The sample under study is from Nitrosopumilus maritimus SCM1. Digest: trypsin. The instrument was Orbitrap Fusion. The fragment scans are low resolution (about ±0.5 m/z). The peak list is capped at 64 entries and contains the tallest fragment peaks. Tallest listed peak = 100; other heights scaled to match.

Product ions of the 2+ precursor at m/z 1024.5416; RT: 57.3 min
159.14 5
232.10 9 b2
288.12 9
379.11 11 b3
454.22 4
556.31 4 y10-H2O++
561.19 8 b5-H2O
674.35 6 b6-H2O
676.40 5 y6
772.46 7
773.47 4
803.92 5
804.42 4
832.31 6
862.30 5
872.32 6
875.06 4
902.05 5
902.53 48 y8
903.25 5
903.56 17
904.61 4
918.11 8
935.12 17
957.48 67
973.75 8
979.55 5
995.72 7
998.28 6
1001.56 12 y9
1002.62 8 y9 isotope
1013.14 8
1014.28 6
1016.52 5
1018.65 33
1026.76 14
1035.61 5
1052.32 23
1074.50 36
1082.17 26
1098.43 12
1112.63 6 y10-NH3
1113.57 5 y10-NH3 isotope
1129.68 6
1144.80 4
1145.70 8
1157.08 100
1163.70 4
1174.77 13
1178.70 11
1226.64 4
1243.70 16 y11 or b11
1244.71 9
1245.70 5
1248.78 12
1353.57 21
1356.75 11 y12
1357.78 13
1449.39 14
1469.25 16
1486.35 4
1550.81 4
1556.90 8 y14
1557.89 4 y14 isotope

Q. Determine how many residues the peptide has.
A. Length: 18 residues.

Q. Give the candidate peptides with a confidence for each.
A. AC[Carbamidomethyl]FLSLLNQVPESLESLK [99%]

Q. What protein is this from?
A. Tetratricopeptide TPR_2 repeat protein (Nmar_0681, A9A488), residues 145 to 162.